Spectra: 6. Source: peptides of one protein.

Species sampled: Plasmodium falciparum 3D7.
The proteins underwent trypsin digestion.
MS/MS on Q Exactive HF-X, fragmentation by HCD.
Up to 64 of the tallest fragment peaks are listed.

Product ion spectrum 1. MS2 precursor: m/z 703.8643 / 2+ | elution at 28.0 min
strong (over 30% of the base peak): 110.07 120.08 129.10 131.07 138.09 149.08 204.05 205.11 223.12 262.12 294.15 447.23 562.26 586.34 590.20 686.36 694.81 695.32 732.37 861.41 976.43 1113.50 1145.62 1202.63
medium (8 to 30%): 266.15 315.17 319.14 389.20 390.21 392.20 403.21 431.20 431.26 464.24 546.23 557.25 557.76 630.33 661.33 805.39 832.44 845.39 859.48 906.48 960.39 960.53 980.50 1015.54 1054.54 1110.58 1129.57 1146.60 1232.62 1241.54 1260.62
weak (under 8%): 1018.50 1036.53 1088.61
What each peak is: 392.20 [y3 +NMK] | 859.48 [y7] | 960.53 [y8 +T] | 1088.61 [y9 +Q] | 1145.62 [y10 +G] | 630.33 [y11++ +N] | 262.12 [b2 +FN] | 319.14 [b3 +G] | 805.39 [b7] | 1015.54 [b9 +PI] | 1129.57 [b10 +N] | 1260.62 [b11 +M] | 129.10 [y1-H2O] | 1232.62 [a11] | 120.08 [immonium F]
Potential peptides:
1. FNGQTTRPINMK: 0.99

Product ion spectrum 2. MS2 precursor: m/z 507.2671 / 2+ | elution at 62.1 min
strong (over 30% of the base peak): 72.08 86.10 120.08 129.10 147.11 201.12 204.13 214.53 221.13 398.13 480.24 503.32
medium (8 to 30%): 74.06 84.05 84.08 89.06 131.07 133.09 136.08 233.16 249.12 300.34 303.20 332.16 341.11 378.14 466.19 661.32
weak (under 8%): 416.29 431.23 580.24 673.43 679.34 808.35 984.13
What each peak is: 147.11 [y1 +K] | 204.13 [y2 +G] | 303.20 [y3 +V] | 416.29 [y4 +L] | 503.32 [y5 +S] | 673.43 [y7 +GL] | 341.11 [b3 +(-17.03)-QDN] | 398.13 [b4 +G] | 129.10 [y1-H2O] | 580.24 [b6-H2O] | 84.05 [a1] | 201.12 [internal LS] | 72.08 [immonium V] | 84.08 [immonium K-NH3] | 86.10 [immonium L/I]
Potential peptides:
1. (-17.03)-QDNGLSLVGK: 0.99

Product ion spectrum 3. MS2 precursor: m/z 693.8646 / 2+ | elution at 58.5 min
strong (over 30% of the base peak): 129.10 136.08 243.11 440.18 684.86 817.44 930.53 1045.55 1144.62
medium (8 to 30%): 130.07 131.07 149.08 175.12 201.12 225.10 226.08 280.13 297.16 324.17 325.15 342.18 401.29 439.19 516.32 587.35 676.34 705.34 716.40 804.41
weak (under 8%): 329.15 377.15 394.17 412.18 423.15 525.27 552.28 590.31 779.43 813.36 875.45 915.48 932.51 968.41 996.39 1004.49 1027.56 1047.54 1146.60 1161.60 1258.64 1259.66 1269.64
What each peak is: 175.12 [y1 +R] | 401.29 [y3 +II] | 516.32 [y4 +D] | 587.35 [y5 +A] | 716.40 [y6 +E] | 817.44 [y7 +T] | 930.53 [y8 +I] | 1045.55 [y9 +D] | 1144.62 [y10 +V] | 243.11 [b2 +QN] | 342.18 [b3 +V] | 225.10 [b2-H2O] | 226.08 [b2-NH3] | 324.17 [b3-H2O] | 325.15 [b3-NH3] | 439.19 [b4-H2O] | 440.18 [b4-NH3] | 552.28 [b5-H2O] | 684.86 [parent-H2O++] | 329.15 [internal NVD]
Potential peptides:
1. QNVDITEADIIR: 0.99

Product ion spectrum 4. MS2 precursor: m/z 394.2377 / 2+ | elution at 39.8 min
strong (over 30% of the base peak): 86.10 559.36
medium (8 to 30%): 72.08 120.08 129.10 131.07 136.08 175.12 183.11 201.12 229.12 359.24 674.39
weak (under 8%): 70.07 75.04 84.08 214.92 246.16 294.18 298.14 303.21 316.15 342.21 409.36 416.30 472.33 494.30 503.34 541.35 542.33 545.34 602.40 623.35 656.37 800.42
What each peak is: 175.12 [y1 +R] | 246.16 [y2 +A] | 359.24 [y3 +L] | 472.33 [y4 +I] | 559.36 [y5 +S] | 674.39 [y6 +D] | 229.12 [b2 +LD] | 316.15 [b3 +S] | 342.21 [y3-NH3] | 541.35 [y5-H2O] | 542.33 [y5-NH3] | 656.37 [y6-H2O] | 298.14 [b3-H2O] | 201.12 [a2] | 86.10 [immonium L/I]
Potential peptides:
1. LDSILAR: 0.99

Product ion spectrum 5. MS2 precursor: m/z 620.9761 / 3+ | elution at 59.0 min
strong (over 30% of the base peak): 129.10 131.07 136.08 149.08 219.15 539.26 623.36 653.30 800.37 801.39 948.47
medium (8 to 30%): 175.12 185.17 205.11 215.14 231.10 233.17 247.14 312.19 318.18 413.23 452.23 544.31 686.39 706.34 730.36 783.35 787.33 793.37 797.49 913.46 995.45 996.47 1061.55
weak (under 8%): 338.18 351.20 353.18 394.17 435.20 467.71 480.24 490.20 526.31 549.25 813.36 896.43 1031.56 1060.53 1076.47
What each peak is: 175.12 [y1 +R] | 338.18 [y2 +Y] | 452.23 [y3 +N] | 539.26 [y4 +S] | 653.30 [y5 +N] | 800.37 [y6 +F] | 913.46 [y7 +L] | 1060.53 [y8 +F] | 730.36 [b6] | 948.47 [b8 +AF] | 1061.55 [b9 +L] | 435.20 [y3-NH3] | 783.35 [y6-NH3] | 896.43 [y7-NH3] | 215.14 [internal LT] | 231.10 [internal TE] | 136.08 [immonium Y]
Potential peptides:
1. KLTEEEAFLFNSNYR: 0.99

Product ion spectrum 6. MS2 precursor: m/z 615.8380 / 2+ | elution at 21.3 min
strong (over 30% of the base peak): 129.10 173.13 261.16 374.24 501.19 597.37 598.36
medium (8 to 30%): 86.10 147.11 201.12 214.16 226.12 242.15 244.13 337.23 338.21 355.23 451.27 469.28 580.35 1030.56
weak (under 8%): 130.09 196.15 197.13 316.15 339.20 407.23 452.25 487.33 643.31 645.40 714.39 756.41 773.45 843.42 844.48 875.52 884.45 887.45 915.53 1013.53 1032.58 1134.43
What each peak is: 147.11 [y1 +K] | 645.40 [y5] | 773.45 [y6 +Q] | 844.48 [y7 +A] | 915.53 [y8 +A] | 1030.56 [y9 +D] | 201.12 [b2 +TV] | 316.15 [b3 +D] | 714.39 [b7] | 843.42 [b8 +E] | 129.10 [y1-H2O] | 130.09 [y1-NH3] | 1013.53 [y9-NH3] | 173.13 [a2] | 86.10 [immonium L/I]
Potential peptides:
1. TVDAAQKEIQK: 0.99

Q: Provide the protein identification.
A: PRE-binding protein (PF3D7_1011800, Q8IJS7).

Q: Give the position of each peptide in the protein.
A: FNGQTTRPINMK (306-317), QNVDITEADIIR (417-428), LDSILAR (602-608), QDNGLSLVGK (700-709), KLTEEEAFLFNSNYR (735-749), TVDAAQKEIQK (927-937).

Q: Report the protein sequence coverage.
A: They cover 67 of 1139 residues (6%).